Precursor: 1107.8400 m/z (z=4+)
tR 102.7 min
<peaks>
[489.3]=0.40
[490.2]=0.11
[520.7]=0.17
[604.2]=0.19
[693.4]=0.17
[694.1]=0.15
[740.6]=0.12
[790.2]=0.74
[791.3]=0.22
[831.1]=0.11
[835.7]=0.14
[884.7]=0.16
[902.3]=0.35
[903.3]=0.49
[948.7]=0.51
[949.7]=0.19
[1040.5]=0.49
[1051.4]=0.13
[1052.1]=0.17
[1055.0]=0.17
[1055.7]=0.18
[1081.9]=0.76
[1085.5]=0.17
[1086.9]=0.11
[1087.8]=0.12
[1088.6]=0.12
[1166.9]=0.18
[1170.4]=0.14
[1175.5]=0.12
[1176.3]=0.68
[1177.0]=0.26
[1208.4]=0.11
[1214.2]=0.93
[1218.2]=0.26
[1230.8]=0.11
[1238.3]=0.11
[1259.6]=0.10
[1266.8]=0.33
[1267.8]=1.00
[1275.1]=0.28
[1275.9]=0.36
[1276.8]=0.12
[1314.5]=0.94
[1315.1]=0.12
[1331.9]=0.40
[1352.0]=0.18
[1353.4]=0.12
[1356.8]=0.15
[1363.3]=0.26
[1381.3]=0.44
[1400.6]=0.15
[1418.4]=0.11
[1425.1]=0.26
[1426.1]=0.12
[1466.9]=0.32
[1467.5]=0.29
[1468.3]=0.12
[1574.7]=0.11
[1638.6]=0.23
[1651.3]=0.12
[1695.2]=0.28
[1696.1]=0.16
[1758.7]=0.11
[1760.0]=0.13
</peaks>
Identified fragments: y4 at 790.2, y29^3+ at 1176.3, b14^2+ at 948.7, y5 at 903.3, y6 at 1040.5, y2 at 489.3, b32^3+ at 1275.9, b6 at 902.3, y21^2+ at 1266.8, b24^2+ at 1466.9, b11-H2O at 1467.5, b20^2+ at 1275.1, b29^2+ at 1695.2, b19^2+ at 1218.2, b28^2+ at 1638.6, y4 iso1 at 791.3, y3 at 604.2, y6^2+ at 520.7, b26^2+ at 1574.7, b5 at 831.1, b13 at 1758.7
Sequence: [+229.1629]-IFQVNAPINC[+57.0215]VC[+57.0215]LHPNQAELIVGDQSGAIHIWDLK[+229.1629], 0.99
PTMs: a TMT 6/10/11-plex tag on the N-terminus, carbamidomethylation on C10, carbamidomethylation on C12 and a TMT 6/10/11-plex tag on K35; Calculated mass: 4427.3288 Da; Precursor error: +0.5 ppm; Precursor neutral mass: 4427.331 Da

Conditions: Organism of origin: Mus musculus. The peptides result from digestion with trypsin. Tandem mass spectra were obtained by CID. The fragment scans are low resolution (about ±0.5 m/z).